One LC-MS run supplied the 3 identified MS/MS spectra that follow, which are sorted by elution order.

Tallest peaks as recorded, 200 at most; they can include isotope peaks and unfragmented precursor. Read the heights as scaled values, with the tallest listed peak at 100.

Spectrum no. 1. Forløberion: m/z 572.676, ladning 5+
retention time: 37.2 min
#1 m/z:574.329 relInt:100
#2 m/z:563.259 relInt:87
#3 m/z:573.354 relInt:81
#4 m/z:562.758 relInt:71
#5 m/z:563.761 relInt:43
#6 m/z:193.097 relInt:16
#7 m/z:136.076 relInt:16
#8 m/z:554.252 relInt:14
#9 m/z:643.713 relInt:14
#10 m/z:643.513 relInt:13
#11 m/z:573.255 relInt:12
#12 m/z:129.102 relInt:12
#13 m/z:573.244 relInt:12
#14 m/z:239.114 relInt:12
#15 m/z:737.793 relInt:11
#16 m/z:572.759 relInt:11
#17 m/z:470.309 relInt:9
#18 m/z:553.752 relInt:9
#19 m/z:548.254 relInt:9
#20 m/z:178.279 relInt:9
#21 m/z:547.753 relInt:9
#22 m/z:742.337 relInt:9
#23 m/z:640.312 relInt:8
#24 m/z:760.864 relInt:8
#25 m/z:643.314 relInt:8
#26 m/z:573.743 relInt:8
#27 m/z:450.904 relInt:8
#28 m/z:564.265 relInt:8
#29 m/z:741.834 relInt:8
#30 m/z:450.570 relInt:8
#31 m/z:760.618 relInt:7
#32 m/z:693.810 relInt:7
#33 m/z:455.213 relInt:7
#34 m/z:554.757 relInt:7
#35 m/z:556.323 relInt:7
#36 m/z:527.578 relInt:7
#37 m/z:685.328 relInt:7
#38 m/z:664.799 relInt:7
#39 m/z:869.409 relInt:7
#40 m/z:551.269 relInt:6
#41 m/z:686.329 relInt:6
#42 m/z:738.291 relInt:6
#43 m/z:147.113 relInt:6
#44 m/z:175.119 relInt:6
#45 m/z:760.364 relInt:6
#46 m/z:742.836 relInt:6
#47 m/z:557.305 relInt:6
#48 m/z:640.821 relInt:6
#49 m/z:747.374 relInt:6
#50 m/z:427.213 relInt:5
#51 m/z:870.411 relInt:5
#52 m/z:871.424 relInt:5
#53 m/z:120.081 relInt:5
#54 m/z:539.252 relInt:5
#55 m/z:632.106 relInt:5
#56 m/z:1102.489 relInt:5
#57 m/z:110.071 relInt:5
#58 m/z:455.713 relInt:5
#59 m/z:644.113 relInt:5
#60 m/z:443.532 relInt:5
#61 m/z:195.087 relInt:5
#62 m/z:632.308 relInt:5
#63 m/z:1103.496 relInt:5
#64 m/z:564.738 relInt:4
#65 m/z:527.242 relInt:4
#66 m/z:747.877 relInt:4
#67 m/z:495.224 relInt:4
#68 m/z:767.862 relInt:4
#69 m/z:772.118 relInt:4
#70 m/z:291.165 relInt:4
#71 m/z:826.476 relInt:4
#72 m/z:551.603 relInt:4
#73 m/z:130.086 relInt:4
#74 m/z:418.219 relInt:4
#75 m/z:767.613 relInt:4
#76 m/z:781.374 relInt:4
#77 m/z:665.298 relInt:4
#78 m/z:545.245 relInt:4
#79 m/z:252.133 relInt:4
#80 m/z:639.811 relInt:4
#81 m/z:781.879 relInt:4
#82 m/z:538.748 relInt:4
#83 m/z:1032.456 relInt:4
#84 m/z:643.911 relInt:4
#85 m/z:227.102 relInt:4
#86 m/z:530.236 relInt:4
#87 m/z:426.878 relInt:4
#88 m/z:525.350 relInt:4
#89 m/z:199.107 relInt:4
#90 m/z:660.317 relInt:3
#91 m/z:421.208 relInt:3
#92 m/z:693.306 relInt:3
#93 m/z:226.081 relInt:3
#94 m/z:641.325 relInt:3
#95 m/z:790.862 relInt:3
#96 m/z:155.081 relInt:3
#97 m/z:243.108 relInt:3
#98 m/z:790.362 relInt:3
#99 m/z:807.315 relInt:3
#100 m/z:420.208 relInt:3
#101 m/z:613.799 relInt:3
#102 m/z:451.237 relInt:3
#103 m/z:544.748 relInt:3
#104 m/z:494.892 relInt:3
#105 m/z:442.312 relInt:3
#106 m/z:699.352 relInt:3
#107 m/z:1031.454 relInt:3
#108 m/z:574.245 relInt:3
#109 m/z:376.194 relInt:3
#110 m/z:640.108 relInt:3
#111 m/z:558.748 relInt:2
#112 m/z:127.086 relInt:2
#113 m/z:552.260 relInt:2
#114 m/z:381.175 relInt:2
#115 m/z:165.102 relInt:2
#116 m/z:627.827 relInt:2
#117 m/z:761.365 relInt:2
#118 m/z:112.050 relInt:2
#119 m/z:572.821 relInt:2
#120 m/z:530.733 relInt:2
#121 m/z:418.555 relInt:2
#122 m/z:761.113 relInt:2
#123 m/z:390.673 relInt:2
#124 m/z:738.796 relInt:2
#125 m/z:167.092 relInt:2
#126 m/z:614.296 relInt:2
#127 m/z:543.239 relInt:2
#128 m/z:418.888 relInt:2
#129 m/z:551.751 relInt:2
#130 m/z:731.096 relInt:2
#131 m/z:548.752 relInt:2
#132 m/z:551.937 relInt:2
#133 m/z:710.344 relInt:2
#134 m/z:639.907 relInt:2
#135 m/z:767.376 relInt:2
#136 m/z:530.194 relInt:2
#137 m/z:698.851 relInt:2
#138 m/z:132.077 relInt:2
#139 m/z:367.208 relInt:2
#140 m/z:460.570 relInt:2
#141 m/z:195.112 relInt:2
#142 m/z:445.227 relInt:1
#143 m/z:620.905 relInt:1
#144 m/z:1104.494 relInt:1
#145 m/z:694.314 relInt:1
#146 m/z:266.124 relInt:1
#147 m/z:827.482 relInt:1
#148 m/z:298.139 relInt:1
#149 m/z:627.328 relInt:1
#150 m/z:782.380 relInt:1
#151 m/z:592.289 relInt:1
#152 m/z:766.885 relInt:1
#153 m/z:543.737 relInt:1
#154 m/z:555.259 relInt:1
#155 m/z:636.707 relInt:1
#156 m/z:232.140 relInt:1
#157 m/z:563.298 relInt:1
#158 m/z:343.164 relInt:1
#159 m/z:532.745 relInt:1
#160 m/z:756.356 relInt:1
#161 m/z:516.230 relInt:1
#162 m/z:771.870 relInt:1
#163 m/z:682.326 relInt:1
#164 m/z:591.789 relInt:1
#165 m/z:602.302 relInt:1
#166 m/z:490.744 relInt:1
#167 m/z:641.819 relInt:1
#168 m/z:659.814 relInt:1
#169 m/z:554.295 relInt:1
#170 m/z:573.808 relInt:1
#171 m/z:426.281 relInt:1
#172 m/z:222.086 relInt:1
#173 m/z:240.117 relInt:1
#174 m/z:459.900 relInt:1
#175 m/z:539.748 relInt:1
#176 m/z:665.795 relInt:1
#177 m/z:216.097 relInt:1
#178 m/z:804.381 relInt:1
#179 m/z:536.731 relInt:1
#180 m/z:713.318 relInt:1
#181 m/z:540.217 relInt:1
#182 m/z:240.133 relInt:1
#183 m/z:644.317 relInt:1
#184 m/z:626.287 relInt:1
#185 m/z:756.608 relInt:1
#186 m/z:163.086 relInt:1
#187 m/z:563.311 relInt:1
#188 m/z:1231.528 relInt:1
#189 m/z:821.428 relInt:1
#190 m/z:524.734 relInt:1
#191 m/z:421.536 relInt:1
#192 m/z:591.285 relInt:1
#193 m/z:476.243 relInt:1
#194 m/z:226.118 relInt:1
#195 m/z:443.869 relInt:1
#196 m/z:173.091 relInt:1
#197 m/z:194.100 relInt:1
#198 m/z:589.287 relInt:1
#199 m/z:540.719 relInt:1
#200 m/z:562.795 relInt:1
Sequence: THKWEQKENVPPGPEAC[Carbamidomethyl]SVHQEGSK - 90%
Protein: LIM domain and actin-binding protein 1 (Lima1, Q9ERG0); Measured neutral mass: 2858.344 Da; Order not fixed by the main ion series: T1-H2, W4-E5, Q6-N9, C17-V19, H20-Q21, G23-S24
Peak assignments: 110.071 (immonium H), 129.102 (y1-H2O+), 130.086 (y1-NH3+), 147.113 (y1+), 239.114 (b2+), 240.117 (b2+ isotope), 266.124 (y5-NH3++), 291.165 (y3+), 343.164 (y6++), 367.208 (b3+), 420.208 (y4+), 427.213 (y8-H2O++), 443.532 (y12+++), 443.869 (y12+++ isotope), 459.900 (b11+++), 494.892 (y14+++), 495.224 (y14+++ isotope), 516.230 (y9++), 527.242 (y15+++), 527.578 (y15+++ isotope), 543.239 (y10-NH3++), 543.737 (y10-NH3++ isotope), 551.751 (y10++), 591.285 (b9++), 591.789 (b9++ isotope), 592.289 (b9++ 2nd isotope), 632.308 (b10-NH3++), 664.799 (y12++), 665.298 (y12++ isotope), 665.795 (y12++ 2nd isotope), 682.326 (b5+), 685.328 (y6+), 693.306 (y13++), 741.834 (y14++), 742.337 (y14++ isotope), 742.836 (y14++ 2nd isotope), 790.362 (y15++), 790.862 (y15++ isotope), 1031.454 (y9+), 1032.456 (y9+ isotope), 1102.489 (y10+), 1103.496 (y10+ isotope), 1104.494 (y10+ 2nd isotope), 1231.528 (y11+)

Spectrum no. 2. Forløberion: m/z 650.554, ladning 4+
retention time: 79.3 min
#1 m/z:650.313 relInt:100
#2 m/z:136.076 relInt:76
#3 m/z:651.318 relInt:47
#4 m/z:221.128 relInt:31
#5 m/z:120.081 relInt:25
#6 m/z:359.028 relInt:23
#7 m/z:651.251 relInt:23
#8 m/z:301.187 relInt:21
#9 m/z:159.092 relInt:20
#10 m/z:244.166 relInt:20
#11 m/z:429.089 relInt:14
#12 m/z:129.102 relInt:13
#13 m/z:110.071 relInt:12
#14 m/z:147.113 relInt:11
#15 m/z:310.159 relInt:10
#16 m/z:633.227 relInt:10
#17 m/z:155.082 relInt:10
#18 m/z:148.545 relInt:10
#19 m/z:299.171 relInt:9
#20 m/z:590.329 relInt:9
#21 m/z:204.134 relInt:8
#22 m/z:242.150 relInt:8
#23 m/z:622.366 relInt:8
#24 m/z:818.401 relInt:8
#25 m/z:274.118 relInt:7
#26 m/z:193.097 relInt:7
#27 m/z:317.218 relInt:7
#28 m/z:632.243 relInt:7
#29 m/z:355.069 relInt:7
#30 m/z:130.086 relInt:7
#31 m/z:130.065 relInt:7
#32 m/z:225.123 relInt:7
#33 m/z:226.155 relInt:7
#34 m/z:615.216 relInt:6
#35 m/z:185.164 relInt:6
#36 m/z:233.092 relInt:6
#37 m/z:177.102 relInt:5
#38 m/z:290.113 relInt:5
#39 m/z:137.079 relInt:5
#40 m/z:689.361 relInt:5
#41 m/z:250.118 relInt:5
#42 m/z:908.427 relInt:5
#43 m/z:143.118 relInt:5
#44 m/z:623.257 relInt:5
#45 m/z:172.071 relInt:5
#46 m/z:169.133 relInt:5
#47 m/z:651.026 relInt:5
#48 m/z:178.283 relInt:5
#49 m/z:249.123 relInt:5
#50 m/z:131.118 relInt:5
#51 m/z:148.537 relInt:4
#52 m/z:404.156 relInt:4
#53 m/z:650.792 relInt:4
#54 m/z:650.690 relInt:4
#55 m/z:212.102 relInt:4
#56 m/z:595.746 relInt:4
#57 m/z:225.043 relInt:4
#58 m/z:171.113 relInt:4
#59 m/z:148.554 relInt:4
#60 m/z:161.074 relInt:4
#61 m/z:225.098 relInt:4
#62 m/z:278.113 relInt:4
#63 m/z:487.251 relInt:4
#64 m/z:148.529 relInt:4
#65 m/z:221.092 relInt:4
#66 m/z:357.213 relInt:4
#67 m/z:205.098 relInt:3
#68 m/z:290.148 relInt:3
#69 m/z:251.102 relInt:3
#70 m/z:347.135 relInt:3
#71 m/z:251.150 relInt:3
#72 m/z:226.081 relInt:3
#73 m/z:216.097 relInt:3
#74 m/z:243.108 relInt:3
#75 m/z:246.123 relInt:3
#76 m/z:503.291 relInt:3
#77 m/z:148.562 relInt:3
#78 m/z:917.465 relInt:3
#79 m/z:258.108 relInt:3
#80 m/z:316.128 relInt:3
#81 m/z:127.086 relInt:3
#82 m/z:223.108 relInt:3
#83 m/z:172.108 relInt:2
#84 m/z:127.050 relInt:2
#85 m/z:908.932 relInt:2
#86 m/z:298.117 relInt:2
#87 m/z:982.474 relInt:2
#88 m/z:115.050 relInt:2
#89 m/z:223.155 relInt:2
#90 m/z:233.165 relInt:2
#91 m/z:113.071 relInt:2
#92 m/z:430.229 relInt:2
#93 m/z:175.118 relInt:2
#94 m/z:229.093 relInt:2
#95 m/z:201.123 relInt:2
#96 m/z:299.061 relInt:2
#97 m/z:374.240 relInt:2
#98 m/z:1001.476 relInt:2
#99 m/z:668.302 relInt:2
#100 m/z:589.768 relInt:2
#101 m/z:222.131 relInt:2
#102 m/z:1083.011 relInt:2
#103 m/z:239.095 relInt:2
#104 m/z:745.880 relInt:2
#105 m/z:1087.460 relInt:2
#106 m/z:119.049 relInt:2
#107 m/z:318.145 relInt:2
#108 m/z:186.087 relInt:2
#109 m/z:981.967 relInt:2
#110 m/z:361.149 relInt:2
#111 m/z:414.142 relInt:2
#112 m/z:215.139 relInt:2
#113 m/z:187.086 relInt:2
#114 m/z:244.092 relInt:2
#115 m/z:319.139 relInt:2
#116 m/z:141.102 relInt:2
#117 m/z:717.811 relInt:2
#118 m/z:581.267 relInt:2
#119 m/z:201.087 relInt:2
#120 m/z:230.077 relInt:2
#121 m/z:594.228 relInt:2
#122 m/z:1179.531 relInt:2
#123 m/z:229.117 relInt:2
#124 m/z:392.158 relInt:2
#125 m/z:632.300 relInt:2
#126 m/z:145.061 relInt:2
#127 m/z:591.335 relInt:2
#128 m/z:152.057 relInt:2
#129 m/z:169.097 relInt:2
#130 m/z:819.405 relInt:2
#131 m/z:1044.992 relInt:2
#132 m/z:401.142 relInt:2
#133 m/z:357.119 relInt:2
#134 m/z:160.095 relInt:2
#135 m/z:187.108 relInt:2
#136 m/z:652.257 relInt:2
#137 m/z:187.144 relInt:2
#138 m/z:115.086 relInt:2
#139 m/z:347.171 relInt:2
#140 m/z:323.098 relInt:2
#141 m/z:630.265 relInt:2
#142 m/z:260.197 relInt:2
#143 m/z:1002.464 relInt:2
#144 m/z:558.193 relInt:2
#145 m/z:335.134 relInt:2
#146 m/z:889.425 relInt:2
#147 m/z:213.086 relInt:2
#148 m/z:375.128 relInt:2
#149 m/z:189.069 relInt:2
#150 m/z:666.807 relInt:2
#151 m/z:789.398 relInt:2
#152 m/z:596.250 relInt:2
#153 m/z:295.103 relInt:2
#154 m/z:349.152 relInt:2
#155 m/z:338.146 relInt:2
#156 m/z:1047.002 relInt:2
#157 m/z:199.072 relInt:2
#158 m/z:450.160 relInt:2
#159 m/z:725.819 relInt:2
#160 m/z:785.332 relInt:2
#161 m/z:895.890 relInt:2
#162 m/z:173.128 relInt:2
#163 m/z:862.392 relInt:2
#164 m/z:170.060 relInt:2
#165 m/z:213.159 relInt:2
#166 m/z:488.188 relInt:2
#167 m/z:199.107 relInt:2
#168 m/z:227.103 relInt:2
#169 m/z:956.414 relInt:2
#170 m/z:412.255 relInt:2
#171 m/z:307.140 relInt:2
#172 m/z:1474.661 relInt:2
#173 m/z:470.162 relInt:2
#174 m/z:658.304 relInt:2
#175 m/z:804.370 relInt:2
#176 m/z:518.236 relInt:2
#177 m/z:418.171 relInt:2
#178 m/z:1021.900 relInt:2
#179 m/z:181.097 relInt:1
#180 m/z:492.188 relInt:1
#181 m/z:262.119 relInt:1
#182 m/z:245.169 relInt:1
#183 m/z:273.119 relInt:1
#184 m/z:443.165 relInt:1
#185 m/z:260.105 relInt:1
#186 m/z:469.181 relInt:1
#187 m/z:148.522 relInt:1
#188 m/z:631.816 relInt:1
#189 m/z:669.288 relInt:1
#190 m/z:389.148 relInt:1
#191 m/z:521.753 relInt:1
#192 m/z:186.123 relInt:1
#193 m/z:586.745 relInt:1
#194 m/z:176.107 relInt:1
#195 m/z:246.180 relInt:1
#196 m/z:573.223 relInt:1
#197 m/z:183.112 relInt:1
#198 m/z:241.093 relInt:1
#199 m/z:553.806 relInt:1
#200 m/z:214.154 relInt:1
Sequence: TFGMAEEYHRESMLVEWEQVK - 90%
Protein: Nuclear pore complex protein Nup93 (Nup93, Q8BJ71); Measured neutral mass: 2598.187 Da; Order not fixed by the main ion series: T1-F2, G3-E6, E7-M13
Peak assignments: 110.071 (immonium H), 120.081 (immonium F), 129.102 (y1-H2O+), 130.086 (y1-NH3+), 136.076 (immonium Y), 137.079 (immonium Y isotope), 147.113 (y1+), 159.092 (immonium W), 160.095 (immonium W isotope), 221.128 (a2+), 222.131 (a2+ isotope), 246.180 (y2+), 249.123 (b2+), 260.105 (internal-GMA), 357.213 (y3-NH3+), 374.240 (y3+), 389.148 (internal-GMAE), 503.291 (y4+), 689.361 (y5+), 785.332 (b13++), 818.401 (y6+), 819.405 (y6+ isotope), 917.465 (y7+), 981.967 (y15++), 982.474 (y15++ isotope)

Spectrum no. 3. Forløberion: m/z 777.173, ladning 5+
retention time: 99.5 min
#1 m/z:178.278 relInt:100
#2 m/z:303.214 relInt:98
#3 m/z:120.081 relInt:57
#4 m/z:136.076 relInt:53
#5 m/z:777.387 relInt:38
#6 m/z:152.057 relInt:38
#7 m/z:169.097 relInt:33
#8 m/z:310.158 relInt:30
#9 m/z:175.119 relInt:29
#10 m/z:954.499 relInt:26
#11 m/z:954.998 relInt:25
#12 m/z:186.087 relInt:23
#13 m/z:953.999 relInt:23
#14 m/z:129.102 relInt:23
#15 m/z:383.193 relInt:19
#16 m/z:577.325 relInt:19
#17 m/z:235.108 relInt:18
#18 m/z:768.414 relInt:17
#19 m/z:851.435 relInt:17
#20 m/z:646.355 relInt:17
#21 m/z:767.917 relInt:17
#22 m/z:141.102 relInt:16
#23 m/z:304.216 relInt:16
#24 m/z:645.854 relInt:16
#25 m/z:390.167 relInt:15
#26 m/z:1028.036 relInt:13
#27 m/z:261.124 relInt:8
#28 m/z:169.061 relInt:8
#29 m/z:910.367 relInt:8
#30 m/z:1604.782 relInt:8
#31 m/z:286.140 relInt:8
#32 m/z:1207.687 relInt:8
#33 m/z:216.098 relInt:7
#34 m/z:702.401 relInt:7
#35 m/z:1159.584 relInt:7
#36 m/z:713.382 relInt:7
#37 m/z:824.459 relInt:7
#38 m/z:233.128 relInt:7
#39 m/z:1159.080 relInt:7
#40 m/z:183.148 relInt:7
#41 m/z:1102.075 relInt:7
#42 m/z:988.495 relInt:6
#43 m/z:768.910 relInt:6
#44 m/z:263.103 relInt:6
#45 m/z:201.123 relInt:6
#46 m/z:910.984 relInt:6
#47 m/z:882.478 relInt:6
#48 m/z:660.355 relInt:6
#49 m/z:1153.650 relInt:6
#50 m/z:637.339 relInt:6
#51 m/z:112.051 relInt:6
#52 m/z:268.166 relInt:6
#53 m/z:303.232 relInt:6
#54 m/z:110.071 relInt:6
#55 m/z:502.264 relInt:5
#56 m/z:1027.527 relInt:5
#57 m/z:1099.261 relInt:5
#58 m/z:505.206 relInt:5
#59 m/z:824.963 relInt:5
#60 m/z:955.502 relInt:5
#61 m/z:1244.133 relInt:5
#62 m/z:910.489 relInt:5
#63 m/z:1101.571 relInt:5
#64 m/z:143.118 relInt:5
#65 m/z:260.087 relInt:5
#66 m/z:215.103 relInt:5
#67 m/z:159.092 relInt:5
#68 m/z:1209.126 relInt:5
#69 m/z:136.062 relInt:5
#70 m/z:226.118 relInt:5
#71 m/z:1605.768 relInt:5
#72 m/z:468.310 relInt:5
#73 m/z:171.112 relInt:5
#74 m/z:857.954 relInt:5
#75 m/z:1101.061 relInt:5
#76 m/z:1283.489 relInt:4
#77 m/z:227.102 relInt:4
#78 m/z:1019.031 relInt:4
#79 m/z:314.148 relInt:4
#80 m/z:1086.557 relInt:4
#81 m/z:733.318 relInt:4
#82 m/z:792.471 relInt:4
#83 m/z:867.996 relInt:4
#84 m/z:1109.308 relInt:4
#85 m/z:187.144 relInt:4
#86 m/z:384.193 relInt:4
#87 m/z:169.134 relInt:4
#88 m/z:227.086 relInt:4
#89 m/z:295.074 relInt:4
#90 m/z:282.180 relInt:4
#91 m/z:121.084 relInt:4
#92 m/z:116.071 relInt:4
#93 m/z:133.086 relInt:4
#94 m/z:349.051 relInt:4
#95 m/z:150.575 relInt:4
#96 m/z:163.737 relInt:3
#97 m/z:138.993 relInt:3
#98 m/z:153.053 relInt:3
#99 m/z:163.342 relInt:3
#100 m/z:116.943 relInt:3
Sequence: GQFGDSGFNPYEPAVDFFSGDIMIHPVTNRPADKR - 90%
Protein: Ribosome biogenesis protein BOP1 (Bop1, P97452); Measured neutral mass: 3880.829 Da; Order not fixed by the main ion series: G1-Q2, F3-D5, S6-N9, P10-D16, G20-D21, P26-D33
Peak assignments: 110.071 (immonium H), 120.081 (immonium F), 121.084 (immonium F isotope), 136.076 (immonium Y), 169.061 (b2-NH3+), 175.119 (y1+), 186.087 (b2+), 260.087 (internal-GDS), 268.166 (internal-PAV), 286.140 (internal-AVD), 303.214 (y2+), 304.216 (y2+ isotope), 383.193 (internal-PAVD), 384.193 (internal-PAVD isotope), 390.167 (internal-PYE), 505.206 (b5+), 577.325 (y10++), 637.339 (y11-NH3++), 645.854 (y11++), 646.355 (y11++ isotope), 702.401 (y12++), 767.917 (y13++), 768.414 (y13++ isotope), 768.910 (y13++ 2nd isotope), 824.459 (y14++), 824.963 (y14++ isotope), 910.367 (b9+), 910.489 (y16++), 910.984 (y16++ isotope), 953.999 (y17++), 954.499 (y17++ isotope), 954.998 (y17++ 2nd isotope), 955.502 (y17++ 3rd isotope), 1019.031 (y18-NH3++), 1027.527 (y18++), 1101.061 (y19++), 1101.571 (y19++ isotope), 1102.075 (y19++ 2nd isotope), 1153.650 (y10+)

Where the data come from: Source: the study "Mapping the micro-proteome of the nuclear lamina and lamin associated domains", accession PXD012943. Organism: Mus musculus. Proximity labelling (BioID with BioSITe peptide enrichment) in mouse fibroblasts maps proteins at the nuclear lamina and lamin-associated domains (LADs). Cells expressing BirA-m6A-tracer with DD-Dam-LMNB1 were grown with or without shield-1 ligand, and compared with LAP2β-BioID and BirA-m6A-tracer-only controls. Digestion of the proteins employed trypsin. Data were collected with HCD fragmentation on LTQ Orbitrap.